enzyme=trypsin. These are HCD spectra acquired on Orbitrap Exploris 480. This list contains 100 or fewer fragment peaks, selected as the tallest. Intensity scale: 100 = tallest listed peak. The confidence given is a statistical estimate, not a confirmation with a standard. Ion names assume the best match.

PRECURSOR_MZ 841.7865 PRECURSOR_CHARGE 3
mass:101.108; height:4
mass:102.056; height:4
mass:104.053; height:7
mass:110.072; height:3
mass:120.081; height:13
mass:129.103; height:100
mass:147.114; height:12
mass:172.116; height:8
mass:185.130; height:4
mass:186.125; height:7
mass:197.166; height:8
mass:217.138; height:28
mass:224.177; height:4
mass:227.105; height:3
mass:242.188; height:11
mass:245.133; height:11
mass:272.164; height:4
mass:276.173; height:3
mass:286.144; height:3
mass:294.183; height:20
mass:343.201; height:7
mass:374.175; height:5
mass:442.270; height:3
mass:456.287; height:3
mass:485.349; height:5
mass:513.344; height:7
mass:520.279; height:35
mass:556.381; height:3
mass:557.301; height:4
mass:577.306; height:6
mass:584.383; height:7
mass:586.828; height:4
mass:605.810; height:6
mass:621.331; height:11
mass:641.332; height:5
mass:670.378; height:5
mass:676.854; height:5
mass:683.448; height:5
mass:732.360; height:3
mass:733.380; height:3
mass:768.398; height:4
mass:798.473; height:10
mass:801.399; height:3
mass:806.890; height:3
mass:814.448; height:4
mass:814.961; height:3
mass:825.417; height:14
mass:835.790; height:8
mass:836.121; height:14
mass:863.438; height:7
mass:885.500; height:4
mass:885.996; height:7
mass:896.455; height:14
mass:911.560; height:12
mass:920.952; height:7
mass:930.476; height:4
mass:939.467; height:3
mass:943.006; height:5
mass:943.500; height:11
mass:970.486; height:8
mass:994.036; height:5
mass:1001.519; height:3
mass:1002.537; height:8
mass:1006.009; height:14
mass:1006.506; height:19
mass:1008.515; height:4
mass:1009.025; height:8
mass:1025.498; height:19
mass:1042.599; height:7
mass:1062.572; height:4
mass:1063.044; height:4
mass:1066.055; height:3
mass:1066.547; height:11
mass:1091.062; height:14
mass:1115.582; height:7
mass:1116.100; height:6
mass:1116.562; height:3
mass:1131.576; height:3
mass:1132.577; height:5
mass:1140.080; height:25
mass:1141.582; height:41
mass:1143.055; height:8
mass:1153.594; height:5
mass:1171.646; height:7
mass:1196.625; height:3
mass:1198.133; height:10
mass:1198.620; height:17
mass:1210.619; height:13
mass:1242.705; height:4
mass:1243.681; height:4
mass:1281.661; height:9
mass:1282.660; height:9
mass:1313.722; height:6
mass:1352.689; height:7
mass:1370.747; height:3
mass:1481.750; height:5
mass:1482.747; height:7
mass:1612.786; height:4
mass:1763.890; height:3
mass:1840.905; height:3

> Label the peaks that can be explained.
147.114 is y1 | 294.183 is y2 | 520.279 is y4 | 621.331 is y5 | 768.398 is y6 | 825.417 is y7 | 896.455 is y8 | 1025.498 is y9 | 1153.594 is y10 | 577.306 is y10(2+) | 1210.619 is y11 | 605.810 is y11(2+) | 1281.661 is y12 | 641.332 is y12(2+) | 1352.689 is y13 | 676.854 is y13(2+) | 1481.750 is y14 | 1612.786 is y15 | 806.890 is y15(2+) | 863.438 is y16(2+) | 1840.905 is y17 | 920.952 is y17(2+) | 970.486 is y18(2+) | 1006.009 is y19(2+) | 1091.062 is y21(2+) | 1141.582 is y22(2+) | 1198.133 is y23(2+) | 242.188 is b2 | 513.344 is b5 | 584.383 is b6 | 683.448 is b7 | 798.473 is b8 | 911.560 is b9 | 456.287 is b9(2+) | 1042.599 is b10 | 1171.646 is b11 | 1242.705 is b12 | 1313.722 is b13 | 1370.747 is b14 | 814.448 is b16(2+) | 1002.537 is b20(2+) | 1115.582 is b22(2+) | 129.103 is y1-18 | 276.173 is y2-18 | 732.360 is y14-18(2+) | 1132.577 is y22-18(2+) | 224.177 is b2-18 | 943.006 is b19-18(2+) | 943.500 is b19-17(2+) | 994.036 is b20-17(2+) | 101.108 is a1 | 485.349 is a5 | 835.790 is precursor-18(3+) | 836.121 is precursor-17(3+) | 185.130 is int(LA) | 186.125 is int(GK) | 217.138 is int(LM-28) | 227.105 is int(PE) | 245.133 is int(LM) | 272.164 is int(ITG) | 286.144 is int(AVD) | 343.201 is int(TGLA) | 374.175 is int(LME) | 102.056 is imm E | 104.053 is imm M | 120.081 is imm F | 1006.506 is y19(2+) iso1 | 1282.660 is y12 iso1 | 1482.747 is y14 iso1

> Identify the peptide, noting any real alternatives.
KITGLAVDLMEAAGKEAGFTPEFK 99%

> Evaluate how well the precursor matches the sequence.
Since the calculated m/z is 841.7770, the error works out to +11.3 ppm.

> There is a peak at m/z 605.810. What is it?
m/z 605.810 is due to y11(2+), that is, the last 11 residues (GKEAGFTPEFK), charge 2+.

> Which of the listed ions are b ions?
b2, b5, b6, b7, b8, b9, b10, b11, b12, b13, b14, b16, b20 and b22.

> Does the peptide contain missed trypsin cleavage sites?
Missed after K1 and K15; count 2.